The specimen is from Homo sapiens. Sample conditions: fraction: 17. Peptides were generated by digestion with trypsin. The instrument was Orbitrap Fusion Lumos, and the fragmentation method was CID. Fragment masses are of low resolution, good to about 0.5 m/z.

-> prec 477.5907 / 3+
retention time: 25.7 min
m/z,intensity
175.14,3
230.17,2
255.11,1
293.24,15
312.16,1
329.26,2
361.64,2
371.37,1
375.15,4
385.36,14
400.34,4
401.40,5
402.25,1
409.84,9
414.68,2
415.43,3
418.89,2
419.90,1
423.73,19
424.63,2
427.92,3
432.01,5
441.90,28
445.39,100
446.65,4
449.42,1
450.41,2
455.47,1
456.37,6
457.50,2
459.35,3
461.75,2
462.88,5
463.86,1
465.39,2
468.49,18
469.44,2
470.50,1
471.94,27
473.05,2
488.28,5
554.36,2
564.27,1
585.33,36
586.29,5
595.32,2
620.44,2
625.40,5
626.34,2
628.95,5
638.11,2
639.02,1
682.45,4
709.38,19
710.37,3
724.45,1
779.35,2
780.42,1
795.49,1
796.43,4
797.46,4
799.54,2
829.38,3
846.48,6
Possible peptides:
* [TMT6plex]-TTYNHPLAER, probability 99%
PTMs: a TMT 6/10/11-plex tag on the N-terminus; Formula: C60[13C]4H100N17[15N]O19; Calculated monoisotopic mass: 1429.7517 Da; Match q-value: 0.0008; Source protein: Protein CLEC16A (CLEC16A, Q2KHT3); Species: Homo sapiens; Observed mass: 1429.750 Da
Fragment annotation:
mz,ion
175.14,y1
293.24,y5²⁺
375.15,y3
409.84,y7-H2O²⁺
423.73,b5²⁺
488.28,y4
585.33,y5
586.29,y5 iso1
628.95,b9²⁺
709.38,b4
710.37,b4 iso1
829.38,b5-NH3
846.48,b5